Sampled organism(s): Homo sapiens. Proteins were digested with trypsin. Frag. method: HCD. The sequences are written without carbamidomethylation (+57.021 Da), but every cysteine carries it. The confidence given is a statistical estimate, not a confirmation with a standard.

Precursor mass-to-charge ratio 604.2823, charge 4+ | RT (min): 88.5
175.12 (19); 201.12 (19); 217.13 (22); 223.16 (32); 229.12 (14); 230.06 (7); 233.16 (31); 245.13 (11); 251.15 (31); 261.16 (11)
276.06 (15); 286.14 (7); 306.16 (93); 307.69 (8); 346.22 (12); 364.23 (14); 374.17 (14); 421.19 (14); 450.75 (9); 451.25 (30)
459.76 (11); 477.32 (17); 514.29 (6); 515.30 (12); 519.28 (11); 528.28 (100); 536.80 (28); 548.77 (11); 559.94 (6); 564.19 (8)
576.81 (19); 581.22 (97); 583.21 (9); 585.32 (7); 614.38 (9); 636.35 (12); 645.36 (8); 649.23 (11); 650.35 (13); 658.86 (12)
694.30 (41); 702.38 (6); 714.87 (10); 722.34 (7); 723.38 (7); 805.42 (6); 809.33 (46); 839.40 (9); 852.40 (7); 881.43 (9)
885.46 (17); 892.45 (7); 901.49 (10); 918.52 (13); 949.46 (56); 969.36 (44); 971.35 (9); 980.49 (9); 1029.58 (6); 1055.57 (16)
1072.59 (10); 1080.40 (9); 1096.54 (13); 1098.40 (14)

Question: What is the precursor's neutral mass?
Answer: Multiplying (m/z − 1.00728) by 4 gives a neutral mass of 2413.100 Da.

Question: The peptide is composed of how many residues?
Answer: Its length is 19 residues.

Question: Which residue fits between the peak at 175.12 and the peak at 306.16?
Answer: Difference 131.04, in line with methionine (M) (residue mass 131.04).

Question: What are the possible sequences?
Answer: HILIHTGEK[Carbamyl]PFECDICDMR
Confidence: 99%

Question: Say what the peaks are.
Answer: y1 = 175.12 | int DI-CO = 201.12 | int PF-CO = 217.13 | a2 = 223.16 | int DI = 229.12 | int PF = 245.13 | b2 = 251.15 | int CD = 276.06 | y2 = 306.16 | b5^2+ = 307.69 | b3-H2O = 346.22 | b3 = 364.23 | int PFE = 374.17 | y3 = 421.19 | b8^2+ = 451.25 | b4 = 477.32 | b9-NH3^2+ = 528.28 | b9^2+ = 536.80 | y4-NH3 = 564.19 | b10-NH3^2+ = 576.81 | y4 = 581.22 | b10^2+ = 585.32 | b5 = 614.38 | int PFECD = 649.23 | b11-NH3^2+ = 650.35 | b11^2+ = 658.86 | y5 = 694.30 | b12^2+ = 723.38 | y6 = 809.33 | b14-NH3^2+ = 852.40 | b8 = 901.49 | y7 = 969.36 | b9-NH3 = 1055.57 | b9 = 1072.59 | y8-H2O = 1080.40 | y8 = 1098.40

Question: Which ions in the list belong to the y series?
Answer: y1, y2, y3, y4, y5, y6, y7 and y8.

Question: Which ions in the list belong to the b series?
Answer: b2, b3, b4, b5, b8, b9, b10, b11 and b12.